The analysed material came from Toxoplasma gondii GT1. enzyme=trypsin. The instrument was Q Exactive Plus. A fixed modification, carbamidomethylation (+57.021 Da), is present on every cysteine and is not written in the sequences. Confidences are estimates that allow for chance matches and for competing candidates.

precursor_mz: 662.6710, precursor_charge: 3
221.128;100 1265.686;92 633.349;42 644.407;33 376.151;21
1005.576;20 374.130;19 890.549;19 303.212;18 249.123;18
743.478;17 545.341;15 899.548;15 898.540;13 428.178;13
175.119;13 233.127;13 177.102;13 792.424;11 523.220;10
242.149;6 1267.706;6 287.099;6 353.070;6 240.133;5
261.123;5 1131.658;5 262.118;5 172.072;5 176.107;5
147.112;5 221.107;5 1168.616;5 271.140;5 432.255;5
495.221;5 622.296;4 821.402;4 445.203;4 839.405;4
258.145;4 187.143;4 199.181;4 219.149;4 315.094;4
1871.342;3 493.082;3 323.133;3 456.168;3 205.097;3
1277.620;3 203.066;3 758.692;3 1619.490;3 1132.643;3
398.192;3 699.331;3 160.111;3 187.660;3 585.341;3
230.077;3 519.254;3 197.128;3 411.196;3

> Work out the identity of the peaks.
175.12 = y(1)+ +R | 303.21 = y(2)+ +K | 432.26 = y(3)+ +E | 545.34 = y(4)+ +L | 644.41 = y(5)+ +V | 743.48 = y(6)+ +V | 890.55 = y(7)+ +F | 1005.58 = y(8)+ +D | 1168.62 = y(9)+ +Y | 1265.69 = y(10)+ +P | 633.35 = y(10)++ | 249.12 = b(2)+ +TF | 221.13 = a(2)+ | 172.07 = int. NG | 197.13 = int. VP | 203.07 = int. SD | 230.08 = int. DN | 233.13 = int. PY-CO | 240.13 = int. EK-H2O | 258.15 = int. EK | 261.12 = int. PY | 271.14 = int. NGV | 287.10 = int. DNG | 374.13 = int. SDNG | 376.15 = int. PYD | 523.22 = int. PYDF

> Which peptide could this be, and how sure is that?
TFSDNGVPYDFVVLEKR - very strong, 99%

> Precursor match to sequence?
Calculated m/z: 662.6704; error: +0.9 ppm.

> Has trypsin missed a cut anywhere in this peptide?
Total missed: 1 (after K16).